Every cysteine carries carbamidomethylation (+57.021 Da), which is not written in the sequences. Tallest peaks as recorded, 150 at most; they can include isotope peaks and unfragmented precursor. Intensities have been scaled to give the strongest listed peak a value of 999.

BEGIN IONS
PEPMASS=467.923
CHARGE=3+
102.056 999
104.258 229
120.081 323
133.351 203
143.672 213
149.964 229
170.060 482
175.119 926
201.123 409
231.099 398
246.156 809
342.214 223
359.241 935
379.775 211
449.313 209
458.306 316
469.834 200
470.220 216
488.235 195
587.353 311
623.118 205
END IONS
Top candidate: VTEVSAVEEVLAR
Reliability: 99%
Bonds covered: 6 of 12 | Residues whose order the peaks leave open: V1-T2, E3-E8
Annotated peaks: E immonium at 102.06, y3 at 359.24, y1 at 175.12, y2 at 246.16, b2 at 201.12, internal TE at 231.10, y4 at 458.31, y5 at 587.35, y3-NH3 at 342.21

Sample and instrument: Organism: Sordaria macrospora. Recorded for this sample: material: mycelium, biotin affinity-enriched proteins; medium: Biomalt maize medium. Digest: trypsin. The data come from Q Exactive HF. These are deconvoluted peaks, so an ion of higher charge, the precursor included, can appear at its 1+ m/z.